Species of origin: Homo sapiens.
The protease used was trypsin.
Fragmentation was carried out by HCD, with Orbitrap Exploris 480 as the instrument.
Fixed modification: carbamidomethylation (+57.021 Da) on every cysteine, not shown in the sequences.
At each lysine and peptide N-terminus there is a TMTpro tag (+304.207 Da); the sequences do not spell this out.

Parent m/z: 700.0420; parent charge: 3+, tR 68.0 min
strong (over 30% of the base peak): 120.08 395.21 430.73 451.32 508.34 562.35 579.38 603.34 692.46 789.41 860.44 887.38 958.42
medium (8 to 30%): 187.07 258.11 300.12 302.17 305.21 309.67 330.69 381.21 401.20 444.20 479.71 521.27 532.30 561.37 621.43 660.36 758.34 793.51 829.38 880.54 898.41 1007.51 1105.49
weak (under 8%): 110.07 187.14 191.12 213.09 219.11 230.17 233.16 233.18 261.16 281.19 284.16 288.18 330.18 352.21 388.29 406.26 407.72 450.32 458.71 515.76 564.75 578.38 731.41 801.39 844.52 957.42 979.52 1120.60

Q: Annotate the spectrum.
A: 451.32 is y1 +K | 579.38 is y2 +Q | 692.46 is y3 +I | 793.51 is y4 +T | 880.54 is y5 +S | 406.26 is b1 +T | 758.34 is b5 | 887.38 is b6 +E | 958.42 is b7 +A | 1105.49 is b8 +F | 561.37 is y2-H2O | 562.35 is y2-NH3 | 532.30 is b3-H3PO4 | 603.34 is b4-H3PO4 | 660.36 is b5-H3PO4 | 789.41 is b6-H3PO4 | 860.44 is b7-H3PO4 | 1007.51 is b8-H3PO4 | 1120.60 is b9-H3PO4 | 187.07 is GE internal | 191.12 is AF-CO internal | 219.11 is AF internal | 233.16 is FL-CO internal | 258.11 is AGE internal | 261.16 is FL internal | 120.08 is Imm-F | 305.21 is whole tag

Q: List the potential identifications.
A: TGS[Phospho]AGEAFLSTIQK - very strong, 98%

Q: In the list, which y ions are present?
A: y1, y2, y3, y4 and y5.